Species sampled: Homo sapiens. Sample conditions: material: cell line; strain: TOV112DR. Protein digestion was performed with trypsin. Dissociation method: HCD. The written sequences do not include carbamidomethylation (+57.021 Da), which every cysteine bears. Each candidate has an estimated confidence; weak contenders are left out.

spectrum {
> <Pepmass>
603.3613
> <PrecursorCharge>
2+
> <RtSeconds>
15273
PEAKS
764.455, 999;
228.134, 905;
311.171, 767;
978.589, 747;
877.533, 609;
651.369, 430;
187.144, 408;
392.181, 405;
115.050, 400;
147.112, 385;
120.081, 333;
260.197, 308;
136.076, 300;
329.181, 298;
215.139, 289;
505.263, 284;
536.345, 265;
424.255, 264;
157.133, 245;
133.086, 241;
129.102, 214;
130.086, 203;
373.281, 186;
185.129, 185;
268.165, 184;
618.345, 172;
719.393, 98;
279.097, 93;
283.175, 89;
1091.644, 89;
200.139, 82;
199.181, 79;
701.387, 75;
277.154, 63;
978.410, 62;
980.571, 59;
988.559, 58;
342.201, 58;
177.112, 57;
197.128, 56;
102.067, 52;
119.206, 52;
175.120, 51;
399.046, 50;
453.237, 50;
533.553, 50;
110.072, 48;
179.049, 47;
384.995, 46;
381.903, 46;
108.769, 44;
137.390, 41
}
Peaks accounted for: y1 +K at 147.112, y2 +I at 260.197, y3 +L at 373.281, y4 +Y at 536.345, y5 +D at 651.369, y6 +L at 764.455, y7 +L at 877.533, y8 +T at 978.589, b1 +(carb)-A at 115.050, b2 +L at 228.134, b3 +T at 329.181, y1-H2O at 129.102, y1-NH3 at 130.086, b3-H2O at 311.171, b4-H2O at 424.255, a2 at 200.139, int(LT-CO) at 187.144, int(LT-H2O) at 197.128, int(LT) at 215.139, int(YL) at 277.154, int(DY) at 279.097, int(LLD) at 342.201, int(LDY) at 392.181, int(LLDY) at 505.263, Imm-Y at 136.076
Assignment: (carb)-ALTLLDYLIK (fair, 70%) or (carb)-ALTLLDYLLK (speculative, 30%)
The sequence fits with Ile and with Leu.
Precursor neutral mass: 1204.708 Da